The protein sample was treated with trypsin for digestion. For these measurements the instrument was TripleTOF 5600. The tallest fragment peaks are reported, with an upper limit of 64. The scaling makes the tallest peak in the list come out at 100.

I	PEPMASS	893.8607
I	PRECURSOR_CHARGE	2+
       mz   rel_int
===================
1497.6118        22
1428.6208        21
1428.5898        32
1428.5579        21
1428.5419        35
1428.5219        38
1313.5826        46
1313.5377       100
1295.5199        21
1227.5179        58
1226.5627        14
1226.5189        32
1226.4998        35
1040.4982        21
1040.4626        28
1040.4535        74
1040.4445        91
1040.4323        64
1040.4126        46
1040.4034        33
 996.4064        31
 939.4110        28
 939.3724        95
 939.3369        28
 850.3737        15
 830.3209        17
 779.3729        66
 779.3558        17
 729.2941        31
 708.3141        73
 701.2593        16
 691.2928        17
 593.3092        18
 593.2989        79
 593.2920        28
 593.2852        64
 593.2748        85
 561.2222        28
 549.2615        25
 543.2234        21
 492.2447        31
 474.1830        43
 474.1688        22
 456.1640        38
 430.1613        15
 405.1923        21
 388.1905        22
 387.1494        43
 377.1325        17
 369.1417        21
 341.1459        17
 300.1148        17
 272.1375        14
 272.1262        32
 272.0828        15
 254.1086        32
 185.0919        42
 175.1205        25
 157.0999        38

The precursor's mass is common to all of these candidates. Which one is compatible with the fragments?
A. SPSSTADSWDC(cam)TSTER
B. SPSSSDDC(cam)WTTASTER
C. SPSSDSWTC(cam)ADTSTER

It's C: SPSSDSWTC(cam)ADTSTER. Match counts for b and y ions: 6 for A, 7 for B and 14 for C.

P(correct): 99%
Marked peaks: {"157.0999": "a_2", "175.1205": "y_1", "185.0919": "b_2", "254.1086": "b_3-H2O", "272.1262": "b_3", "341.1459": "b_4-H2O", "377.1325": "internal SSDS", "387.1494": "internal PSSD", "456.1640": "b_5-H2O", "474.1830": "b_5", "492.2447": "y_4", "561.2222": "b_6", "593.2920": "y_5", "691.2928": "y_6-NH3", "708.3141": "y_6", "729.2941": "b_7-H2O", "779.3558": "y_7", "830.3209": "b_8-H2O", "939.3724": "y_8", "1040.4323": "y_9", "1226.5189": "y_10", "1295.5199": "y_11-H2O", "1313.5377": "y_11", "1428.5579": "y_12", "1497.6118": "y_13-H2O"}